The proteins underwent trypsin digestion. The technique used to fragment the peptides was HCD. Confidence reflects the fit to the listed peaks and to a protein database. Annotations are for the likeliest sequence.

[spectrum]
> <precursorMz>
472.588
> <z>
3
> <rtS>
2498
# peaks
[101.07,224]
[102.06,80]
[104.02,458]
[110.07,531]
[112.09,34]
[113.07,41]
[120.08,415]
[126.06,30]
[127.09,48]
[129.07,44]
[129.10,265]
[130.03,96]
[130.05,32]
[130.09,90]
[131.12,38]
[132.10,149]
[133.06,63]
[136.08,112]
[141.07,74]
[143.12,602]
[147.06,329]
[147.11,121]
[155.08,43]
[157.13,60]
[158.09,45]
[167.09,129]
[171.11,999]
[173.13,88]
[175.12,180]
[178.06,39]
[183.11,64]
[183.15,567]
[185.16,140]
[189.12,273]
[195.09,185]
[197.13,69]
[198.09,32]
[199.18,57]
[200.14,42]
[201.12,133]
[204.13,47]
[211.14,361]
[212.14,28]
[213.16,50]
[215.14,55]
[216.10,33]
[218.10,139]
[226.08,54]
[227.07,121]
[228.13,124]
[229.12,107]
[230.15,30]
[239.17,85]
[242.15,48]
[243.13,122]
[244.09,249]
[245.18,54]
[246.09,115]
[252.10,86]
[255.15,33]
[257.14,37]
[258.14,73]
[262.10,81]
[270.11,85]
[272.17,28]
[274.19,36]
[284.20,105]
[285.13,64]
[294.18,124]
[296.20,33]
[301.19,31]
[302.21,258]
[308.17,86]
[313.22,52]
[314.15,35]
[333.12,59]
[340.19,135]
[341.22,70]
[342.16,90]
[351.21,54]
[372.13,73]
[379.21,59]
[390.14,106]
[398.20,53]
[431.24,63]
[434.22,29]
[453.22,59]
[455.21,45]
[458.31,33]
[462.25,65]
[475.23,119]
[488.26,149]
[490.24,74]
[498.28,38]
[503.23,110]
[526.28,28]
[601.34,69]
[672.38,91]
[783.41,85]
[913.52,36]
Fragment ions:
| m/z | ion |
|---|---|
| 147.11 | y1 |
| 294.18 | y2 |
| 431.24 | y3 |
| 488.26 | y4 |
| 601.34 | y5 |
| 672.38 | y6 |
| 913.52 | y8 |
| 246.09 | b2 |
| 333.12 | b3 |
| 390.14 | b4 |
| 503.23 | b5 |
| 129.10 | y1-H2O |
| 130.09 | y1-NH3 |
| 783.41 | y7-NH3 |
| 372.13 | b4-H2O |
| 147.06 | a1 |
| 218.10 | a2 |
| 475.23 | a5 |
| 198.09 | int ASG-H2O |
| 216.10 | int ASG |
| 242.15 | int AIG |
| 258.14 | int SGI |
| 284.20 | int GII |
| 308.17 | int IGH |
| 342.16 | int GHF |
| 379.21 | int AIGH |
| 101.07 | imm(Q) |
| 110.07 | imm(H) |
| 120.08 | imm(F) |
Possible sequences:
1) C[+71.0371]ASGIIQAIGHFK, probability 0.70